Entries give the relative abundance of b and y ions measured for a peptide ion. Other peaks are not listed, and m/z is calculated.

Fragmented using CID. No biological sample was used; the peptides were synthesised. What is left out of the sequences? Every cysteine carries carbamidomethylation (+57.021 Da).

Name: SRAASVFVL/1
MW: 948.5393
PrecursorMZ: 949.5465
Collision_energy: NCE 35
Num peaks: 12
315.178 2 b3
378.239 3 y3
386.215 4 b4
473.247 13 b5
477.307 1 y4
564.339 1 y5
572.315 11 b6
635.376 1 y6
706.413 1 y7
719.383 43 b7
818.452 100 b8
862.515 4 y8

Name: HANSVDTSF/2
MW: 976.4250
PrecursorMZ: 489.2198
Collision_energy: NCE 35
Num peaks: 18
166.086 49 y1
209.103 1 b2
253.118 34 y2
255.127 1 b5++
323.146 1 b3
354.166 16 y3
363.164 5 b7++
406.680 39 b8++
410.178 4 b4
469.193 18 y4
509.247 20 b5
568.261 2 y5
624.274 17 b6
655.293 1 y6
725.321 48 b7
769.336 1 y7
812.353 100 b8
840.373 1 y8

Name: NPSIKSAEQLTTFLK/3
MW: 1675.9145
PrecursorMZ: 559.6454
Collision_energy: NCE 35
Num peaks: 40
204.136 1 y3++
212.103 10 b2
254.660 1 y4++
260.197 4 y2
270.661 1 b5++
299.135 3 b3
305.184 4 y5++
314.177 1 b6++
361.726 8 y6++
407.265 7 y3
412.219 5 b4
414.217 8 b8++
425.755 10 y7++
478.246 23 b9++
490.277 4 y8++
508.313 22 y4
534.788 33 b10++
540.314 6 b5
569.311 1 y10++
585.312 6 b11++
609.361 91 y5
627.346 1 b6
633.359 30 y11++
635.836 2 b12++
689.901 30 y12++
698.383 3 b7
709.370 3 b13++
722.445 46 y6
733.417 100 y13++
765.912 4 b14++
781.943 7 y14++
827.426 8 b8
850.503 13 y7
955.484 6 b9
979.546 2 y8
1050.583 1 y9
1068.568 1 b10
1137.615 1 y10
1169.616 1 b11
1270.664 1 b12

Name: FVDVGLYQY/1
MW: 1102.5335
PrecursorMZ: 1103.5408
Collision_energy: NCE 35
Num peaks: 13
310.140 1 y2
362.171 3 b3
461.239 2 b4
473.203 11 y3
518.261 3 b5
586.287 9 y4
631.345 40 b6
643.309 12 y5
742.377 22 y6
794.408 89 b7
857.404 18 y7
922.467 100 b8
956.472 1 y8

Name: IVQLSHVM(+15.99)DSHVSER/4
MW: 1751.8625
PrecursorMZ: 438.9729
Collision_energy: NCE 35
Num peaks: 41
175.119 4 y1
196.100 1 y3++
209.778 1 y5+++
213.160 90 b2
238.789 1 y6+++
245.635 3 y4++
277.131 2 y7+++
304.162 1 y2
314.164 4 y5++
326.143 2 y8+++
341.218 19 b3
357.680 100 y6++
359.166 9 y9+++
389.235 6 b7++
391.194 15 y3
404.852 15 y10+++
421.877 15 b11+++
433.863 1 y11+++
454.302 6 b4
462.752 2 b8++
488.711 9 y8++
490.262 13 y4
520.266 31 b9++
538.245 14 y9++
541.334 7 b5
563.782 3 b10++
606.775 5 y10++
627.321 4 y5
632.311 6 b11++
650.291 22 y11++
678.393 1 b6
706.833 14 y12++
714.353 2 y6
725.361 1 b13++
777.462 1 b7
829.380 2 y7
924.497 1 b8
976.415 1 y8
1039.524 1 b9
1075.484 1 y9
1126.556 1 b10

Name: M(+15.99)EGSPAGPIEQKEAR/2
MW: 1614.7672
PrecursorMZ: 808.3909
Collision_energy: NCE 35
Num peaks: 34
246.156 11 y2
277.085 6 b2
334.107 5 b3
375.199 11 y3
421.139 19 b4
437.243 2 y7++
503.294 10 y4
518.192 1 b5
549.799 1 y10++
589.229 9 b6
598.325 44 y11++
621.295 1 b12++
631.352 24 y5
641.841 16 y12++
646.250 4 b7
670.352 68 y13++
685.816 1 b13++
721.335 2 b14++
734.873 3 y14++
743.303 3 b8
760.395 22 y6
856.387 3 b9
873.479 3 y7
970.532 39 y8
985.430 9 b10
1027.553 73 y9
1098.590 8 y10
1113.488 4 b11
1195.643 100 y11
1241.583 4 b12
1282.675 7 y12
1339.696 6 y13
1370.626 11 b13
1441.663 5 b14

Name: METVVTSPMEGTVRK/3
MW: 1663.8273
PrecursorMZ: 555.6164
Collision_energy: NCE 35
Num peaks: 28
252.169 1 y4++
261.090 13 b2
280.679 1 y5++
303.214 1 y2
345.201 1 y6++
362.138 4 b3
402.282 1 y3
459.247 9 y8++
461.206 3 b4
502.763 7 y9++
553.287 1 y10++
560.275 1 b5
560.352 1 y5
602.821 46 y11++
652.356 22 y12++
661.323 2 b6
689.394 1 y6
702.879 100 y13++
748.355 1 b7
767.401 18 y14++
820.435 1 y7
845.407 1 b8
917.487 1 y8
976.448 1 b9
1004.519 1 y9
1105.490 1 b10
1105.567 1 y10
1162.512 1 b11

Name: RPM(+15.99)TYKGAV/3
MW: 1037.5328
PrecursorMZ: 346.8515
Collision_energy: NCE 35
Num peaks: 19
118.086 2 y1
189.123 1 y2
201.102 1 b3++
246.145 1 y3
251.626 1 b4++
254.161 100 b2
269.155 5 y5++
319.679 9 y6++
333.157 1 b5++
374.240 2 y4
393.197 57 y7++
397.205 1 b6++
401.197 1 b3
425.716 1 b7++
461.234 15 b8++
502.244 1 b4
537.303 1 y5
638.351 1 y6
665.308 1 b5

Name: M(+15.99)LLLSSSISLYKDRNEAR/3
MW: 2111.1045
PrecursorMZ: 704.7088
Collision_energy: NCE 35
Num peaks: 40
245.124 1 y4++
246.156 3 y2
261.127 11 b2
323.175 1 y5++
374.211 27 b3
375.199 4 y3
380.688 1 y6++
444.736 1 y7++
487.295 4 b4
489.242 1 y4
526.268 1 y8++
574.327 2 b5
582.810 1 y9++
626.326 5 y10++
645.343 2 y5
676.878 4 b12++
682.868 2 y11++
726.384 5 y12++
734.392 1 b13++
748.391 1 b7
760.370 1 y6
769.900 16 y13++
812.442 1 b14++
813.416 62 y14++
861.475 4 b8
869.958 100 y15++
888.465 1 y7
926.500 79 y16++
933.985 8 b16++
948.507 1 b9
969.504 1 b17++
983.042 7 y17++
1051.528 1 y8
1061.591 1 b10
1164.612 1 y9
1224.654 1 b11
1352.749 1 b12
1364.728 1 y11
1467.776 1 b13
1738.908 1 y15

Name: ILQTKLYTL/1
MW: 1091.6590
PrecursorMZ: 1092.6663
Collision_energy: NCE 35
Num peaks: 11
355.234 2 b3
456.282 11 b4
509.297 1 y4
584.377 15 b5
637.392 7 y5
697.461 60 b6
738.440 10 y6
860.524 100 b7
866.498 5 y7
961.572 97 b8
979.582 6 y8

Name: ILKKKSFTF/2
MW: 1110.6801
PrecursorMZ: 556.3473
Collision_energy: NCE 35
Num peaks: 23
166.086 3 y1
227.175 11 b2
242.186 5 b4++
267.134 15 y2
306.234 1 b5++
315.168 1 y5++
355.270 2 b3
379.216 1 y6++
414.202 2 y3
423.284 4 b7++
443.263 100 y7++
473.808 82 b8++
483.365 48 b4
499.805 78 y8++
501.234 2 y4
611.460 11 b5
629.329 28 y5
698.492 3 b6
757.424 65 y6
845.561 13 b7
885.519 71 y7
946.608 4 b8
998.603 5 y8